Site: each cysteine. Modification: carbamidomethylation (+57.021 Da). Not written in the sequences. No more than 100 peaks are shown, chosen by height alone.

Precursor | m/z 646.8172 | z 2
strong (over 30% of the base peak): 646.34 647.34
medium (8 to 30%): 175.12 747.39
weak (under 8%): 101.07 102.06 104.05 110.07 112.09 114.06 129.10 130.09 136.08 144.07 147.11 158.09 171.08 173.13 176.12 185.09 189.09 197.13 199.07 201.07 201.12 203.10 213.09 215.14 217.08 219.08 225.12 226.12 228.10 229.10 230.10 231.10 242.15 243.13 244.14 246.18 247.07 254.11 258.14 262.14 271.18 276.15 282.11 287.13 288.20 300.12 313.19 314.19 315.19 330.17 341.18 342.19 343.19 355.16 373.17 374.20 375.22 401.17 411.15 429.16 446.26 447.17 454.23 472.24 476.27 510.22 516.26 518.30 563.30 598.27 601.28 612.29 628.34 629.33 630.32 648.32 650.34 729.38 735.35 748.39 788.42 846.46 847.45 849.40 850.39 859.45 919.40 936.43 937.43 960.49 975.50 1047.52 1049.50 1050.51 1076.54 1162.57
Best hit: DTTEVPSSTVEK (0.99)
PTMs: none | Elemental formula: C53H89N13O24 | Cleavages seen: 10 of 11 | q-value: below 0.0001 | Protein: Transcription intermediary factor 1-alpha (TRIM24, O15164) | Protein positions: 147-158 | Measured neutral mass: 1291.620 Da | Order not fixed by the main ion series: D1-T2
Identified fragments: y1 at 147.11, y2 at 276.15, y3 at 375.22, y4 at 476.27, y5 at 563.30, y6 at 650.34, y7 at 747.39, y7++ at 374.20, y8 at 846.46, y9 at 975.50, y10 at 1076.54, b2 at 217.08, b4 at 447.17, y1-H2O at 129.10, y1-NH3 at 130.09, y2-H2O at 258.14, y7-H2O at 729.38, b2-H2O at 199.07, b3-H2O at 300.12, b4-H2O at 429.16, a2 at 189.09, internal TEV at 330.17, internal PSST at 373.17, internal PSSTV at 472.24, internal PSSTVE at 601.28, E immonium at 102.06, y7 13C at 748.39, y8 13C at 847.45

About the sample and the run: Sample from Homo sapiens. Experimental condition: strain: VCaP; material: prostate cancer cell line. The protein sample was treated with trypsin for digestion. These are HCD spectra acquired on Q Exactive Plus.